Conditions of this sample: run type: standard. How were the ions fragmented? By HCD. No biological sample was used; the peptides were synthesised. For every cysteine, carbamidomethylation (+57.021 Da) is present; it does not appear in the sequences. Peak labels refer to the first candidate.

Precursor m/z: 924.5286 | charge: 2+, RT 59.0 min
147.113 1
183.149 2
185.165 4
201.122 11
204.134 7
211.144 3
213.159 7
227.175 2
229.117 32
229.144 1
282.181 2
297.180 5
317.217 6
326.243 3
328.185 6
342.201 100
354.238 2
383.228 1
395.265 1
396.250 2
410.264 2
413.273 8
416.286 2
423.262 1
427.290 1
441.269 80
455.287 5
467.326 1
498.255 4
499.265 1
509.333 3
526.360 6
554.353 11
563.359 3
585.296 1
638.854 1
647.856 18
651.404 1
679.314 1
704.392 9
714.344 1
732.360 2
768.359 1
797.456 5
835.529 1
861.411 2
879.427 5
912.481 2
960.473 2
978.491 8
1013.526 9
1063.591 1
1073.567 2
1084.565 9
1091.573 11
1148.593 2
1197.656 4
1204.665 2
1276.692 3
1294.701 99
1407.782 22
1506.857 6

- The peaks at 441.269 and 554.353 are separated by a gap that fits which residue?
  Gap: 113.084 | Match: leucine or isoleucine (L/I) | Residue mass: 113.084

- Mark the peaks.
  - y1, 147.113
- internal LP-CO, 183.149
- internal LV-CO, 185.165
- a2, 201.122
- y2, 204.134
- internal LP, 211.144
- internal LV, 213.159
- internal IL, 227.175
- b2, 229.117
- internal PLA, 282.181
- y3, 317.217
- internal ILV, 326.243
- b3, 342.201
- internal PLAT, 383.228
- internal LPLA, 395.265
- a4, 413.273
- y4, 416.286
- b4-H2O, 423.262
- b4, 441.269
- internal PLATD, 498.255
- a5, 526.360
- b5, 554.353
- y5, 563.359
- y12-H2O^2, 638.854
- y12^2, 647.856
- b6, 651.404
- y13^2, 704.392
- y7, 797.456
- b8, 835.529
- y8, 912.481
- y9, 1013.526
- y10, 1084.565
- y11, 1197.656
- y12-H2O, 1276.692
- y12, 1294.701
- y13, 1407.782
- y14, 1506.857

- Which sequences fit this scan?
  DILVLPLATDSFFVIGK
How sure: 99%

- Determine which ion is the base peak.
  Assignment for m/z 342.201: b3, i.e. the first 3 residues (DIL), charge 1+.

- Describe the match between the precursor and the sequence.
  m/z calculated: 924.5295. Resulting error: -1.0 ppm.

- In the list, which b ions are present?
  b2, b3, b4, b5, b6 and b8.